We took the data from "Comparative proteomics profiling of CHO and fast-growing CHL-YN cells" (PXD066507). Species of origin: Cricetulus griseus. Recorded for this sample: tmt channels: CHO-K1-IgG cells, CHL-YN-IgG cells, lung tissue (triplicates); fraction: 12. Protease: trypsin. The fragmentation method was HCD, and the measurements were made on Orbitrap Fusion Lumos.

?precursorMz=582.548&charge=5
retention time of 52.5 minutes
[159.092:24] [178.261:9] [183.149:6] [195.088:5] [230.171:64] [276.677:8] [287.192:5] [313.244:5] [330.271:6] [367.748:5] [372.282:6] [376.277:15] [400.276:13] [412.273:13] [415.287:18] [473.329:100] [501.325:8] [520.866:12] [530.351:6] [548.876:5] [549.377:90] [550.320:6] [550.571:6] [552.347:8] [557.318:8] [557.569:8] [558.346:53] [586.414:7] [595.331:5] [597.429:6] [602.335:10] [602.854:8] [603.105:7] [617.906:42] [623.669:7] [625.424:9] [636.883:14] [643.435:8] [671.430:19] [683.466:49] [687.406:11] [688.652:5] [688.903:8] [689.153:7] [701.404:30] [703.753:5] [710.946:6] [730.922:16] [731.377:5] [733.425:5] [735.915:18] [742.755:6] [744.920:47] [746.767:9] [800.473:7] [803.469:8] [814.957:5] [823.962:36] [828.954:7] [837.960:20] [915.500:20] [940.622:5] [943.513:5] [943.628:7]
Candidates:
1. (tmt)-GITGIEDK(tmt)ESWHGK(tmt)PLPK(tmt) [firm, 99%]
Molecular formula: C122[13C]16H222N28[15N]4O35
Intensity explained: 79%
Organism: Cricetulus griseus
Residues the ladder does not order: none
Peak identities: y1 376.277 | y2 473.329 | y3 586.414 | y4 683.466 | y5^2+ 520.866 | y6^2+ 549.377 | y7^2+ 617.906 | y7^3+ 412.273 | y8^2+ 710.946 | y12^3+ 703.753 | y13^3+ 746.767 | y15^3+ 803.469 | b1 287.192 | b2 400.276 | b3 501.325 | b4 558.346 | b5 671.430 | b6 800.473 | b7 915.500 | b8^2+ 636.883 | b9^2+ 701.404 | b10^2+ 744.920 | b11^2+ 837.960 | b13^3+ 623.669 | b14^3+ 742.755 | b10-H2O^2+ 735.915 | b11-H2O^2+ 828.954 | a2 372.282 | a4 530.351 | a5 643.435 | HG internal 195.088 | GK(tmt) internal 415.287 | HGK(tmt) internal 552.347 | EDK(tmt) internal 602.335 | GK(tmt)PL internal 625.424 | EDK(tmt)E internal 731.377 | imm. W 159.092 | tag ion 230.171